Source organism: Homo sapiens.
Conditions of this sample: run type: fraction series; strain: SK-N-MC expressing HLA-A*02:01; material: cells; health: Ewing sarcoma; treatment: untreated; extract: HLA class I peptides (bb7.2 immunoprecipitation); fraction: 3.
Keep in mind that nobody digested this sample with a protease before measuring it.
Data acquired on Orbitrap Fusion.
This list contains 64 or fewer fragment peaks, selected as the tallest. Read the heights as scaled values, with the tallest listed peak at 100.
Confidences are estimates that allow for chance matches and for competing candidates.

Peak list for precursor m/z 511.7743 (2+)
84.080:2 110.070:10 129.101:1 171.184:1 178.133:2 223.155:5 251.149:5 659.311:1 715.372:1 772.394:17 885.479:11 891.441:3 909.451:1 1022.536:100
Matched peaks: y6 715.372 | y7 772.394 | y8 885.479 | b2 251.149 | b8 891.441 | a2 223.155 | precursor 1022.536 | immonium H 110.070
Proposed peptide: HLGSRNPEL
Probability correct: 99%
Mods: none | Monoisotopic mass: 1021.5305 Da | Share of listed intensity explained: 95% | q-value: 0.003 | Taxon: Homo sapiens | Neutral mass: 1021.534 Da